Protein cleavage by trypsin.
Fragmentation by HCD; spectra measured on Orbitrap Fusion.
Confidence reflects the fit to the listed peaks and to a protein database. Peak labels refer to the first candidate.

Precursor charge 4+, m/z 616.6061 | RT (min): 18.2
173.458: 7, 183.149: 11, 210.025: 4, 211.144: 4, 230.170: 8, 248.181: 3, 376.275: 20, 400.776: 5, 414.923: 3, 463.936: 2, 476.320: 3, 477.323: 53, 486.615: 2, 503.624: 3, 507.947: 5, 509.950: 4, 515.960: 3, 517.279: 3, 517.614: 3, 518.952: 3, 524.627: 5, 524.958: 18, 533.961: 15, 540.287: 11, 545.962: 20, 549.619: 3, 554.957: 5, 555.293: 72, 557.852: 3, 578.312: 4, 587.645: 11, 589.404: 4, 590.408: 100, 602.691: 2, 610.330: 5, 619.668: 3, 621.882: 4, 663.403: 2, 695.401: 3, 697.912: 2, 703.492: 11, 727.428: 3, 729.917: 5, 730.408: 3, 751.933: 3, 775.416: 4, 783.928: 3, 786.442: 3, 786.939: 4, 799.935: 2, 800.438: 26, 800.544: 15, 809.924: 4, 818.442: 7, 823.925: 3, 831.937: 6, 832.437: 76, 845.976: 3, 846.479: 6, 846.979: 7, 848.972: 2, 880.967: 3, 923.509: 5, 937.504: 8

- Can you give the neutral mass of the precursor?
  2462.395 Da, the result of (m/z minus 1.00728) times 4.

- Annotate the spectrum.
  376.275  y1
477.323  y2
590.408  y3
703.492  y4
800.544  y5
400.776  y5++
557.852  b5++
621.882  b6++
414.923  b6+++
695.401  b7++
463.936  b7+++
775.416  b8++
517.279  b8+++
832.437  b9++
555.293  b9+++
880.967  b10++
587.645  b10+++
937.504  b11++
823.925  b9-NH3++
183.149  int. PI-CO
211.144  int. PI
230.170  whole tag
517.614  b8+++ 13C

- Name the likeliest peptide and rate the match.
  [+229.1629]-RK[+229.1629]ELEQM[+15.9949]C[+57.0215]NPIITK[+229.1629]
Assignment confidence: 0.99

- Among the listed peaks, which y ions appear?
  y1, y2, y3, y4 and y5.

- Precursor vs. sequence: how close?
  We calculate m/z 616.6062, so the error is -0.2 ppm.